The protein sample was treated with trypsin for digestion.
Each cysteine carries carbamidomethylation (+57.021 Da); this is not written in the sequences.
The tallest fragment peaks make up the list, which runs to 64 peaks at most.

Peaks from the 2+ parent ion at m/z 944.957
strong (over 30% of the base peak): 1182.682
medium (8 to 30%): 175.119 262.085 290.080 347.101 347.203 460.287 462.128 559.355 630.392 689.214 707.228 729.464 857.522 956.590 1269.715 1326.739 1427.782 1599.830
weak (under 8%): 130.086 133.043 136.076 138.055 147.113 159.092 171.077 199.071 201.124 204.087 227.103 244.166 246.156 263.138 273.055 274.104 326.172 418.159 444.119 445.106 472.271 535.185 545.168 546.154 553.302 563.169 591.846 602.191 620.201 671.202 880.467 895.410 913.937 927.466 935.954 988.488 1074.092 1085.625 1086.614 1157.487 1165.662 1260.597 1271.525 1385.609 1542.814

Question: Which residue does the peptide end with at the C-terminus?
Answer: R = arginine.

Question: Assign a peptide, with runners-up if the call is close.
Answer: CEGDTGSPEVQVAVLTAR (99%)

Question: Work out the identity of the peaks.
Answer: [(133.04, "a1"), (175.12, "y1"), (227.10, "internal PE"), (246.16, "y2"), (262.09, "a2"), (274.10, "internal GDT"), (290.08, "b2"), (326.17, "internal PEV"), (347.10, "b3"), (347.20, "y3"), (444.12, "b4-H2O"), (460.29, "y4"), (462.13, "b4"), (545.17, "b5-H2O"), (559.36, "y5"), (591.85, "y11++"), (602.19, "b6-H2O"), (620.20, "b6"), (630.39, "y6"), (689.21, "b7-H2O"), (707.23, "b7"), (729.46, "y7"), (857.52, "y8"), (935.95, "parent-H2O++"), (956.59, "y9"), (1085.63, "y10"), (1165.66, "y11-NH3"), (1182.68, "y11"), (1269.72, "y12"), (1326.74, "y13"), (1427.78, "y14"), (1542.81, "y15"), (1599.83, "y16")]